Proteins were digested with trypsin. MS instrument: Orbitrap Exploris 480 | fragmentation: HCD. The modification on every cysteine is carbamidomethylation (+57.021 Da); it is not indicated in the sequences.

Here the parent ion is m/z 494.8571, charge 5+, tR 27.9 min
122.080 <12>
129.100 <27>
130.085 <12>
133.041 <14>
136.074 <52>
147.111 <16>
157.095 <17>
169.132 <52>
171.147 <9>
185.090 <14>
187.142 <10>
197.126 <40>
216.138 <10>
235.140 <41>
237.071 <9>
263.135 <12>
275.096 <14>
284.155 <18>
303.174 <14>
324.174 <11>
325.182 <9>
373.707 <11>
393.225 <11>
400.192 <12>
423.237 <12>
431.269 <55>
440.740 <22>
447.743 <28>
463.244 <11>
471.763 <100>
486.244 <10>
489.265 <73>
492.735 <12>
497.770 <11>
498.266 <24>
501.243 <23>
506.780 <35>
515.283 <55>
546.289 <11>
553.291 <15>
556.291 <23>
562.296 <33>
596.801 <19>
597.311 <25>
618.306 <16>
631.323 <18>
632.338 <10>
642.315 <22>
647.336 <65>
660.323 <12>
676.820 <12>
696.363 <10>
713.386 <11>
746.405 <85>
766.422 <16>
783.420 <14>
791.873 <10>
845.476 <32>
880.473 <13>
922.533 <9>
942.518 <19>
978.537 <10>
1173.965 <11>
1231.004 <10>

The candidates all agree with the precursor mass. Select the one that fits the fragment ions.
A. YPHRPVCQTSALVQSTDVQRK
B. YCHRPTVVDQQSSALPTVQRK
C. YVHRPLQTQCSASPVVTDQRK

C, YVHRPLQTQCSASPVVTDQRK. The matched b and y ions number 5 for A, 3 for B and 20 for C.

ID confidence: confident, 99%
Matched peaks:
129.100	y1-H2O
130.085	y1-NH3
133.041	imm. C(cam)
136.074	imm. Y
147.111	y1
157.095	int. SP-CO
169.132	int. PV-CO
185.090	int. SP
197.126	int. PV
216.138	y3 2+
235.140	a2
263.135	b2
284.155	int. SPV
324.174	y5 2+
373.707	y6 2+
400.192	b3
423.237	y7 2+
431.269	y3
447.743	b7 2+
463.244	y8-NH3 2+
471.763	y8 2+
489.265	b8-H2O 2+
498.266	b8 2+
506.780	y9-NH3 2+
515.283	y9 2+
546.289	y4
553.291	b9-H2O 2+
556.291	b4
562.296	b9 2+
642.315	b10 2+
647.336	y5
676.820	b11-H2O 2+
746.405	y6
766.422	b6
845.476	y7
942.518	y8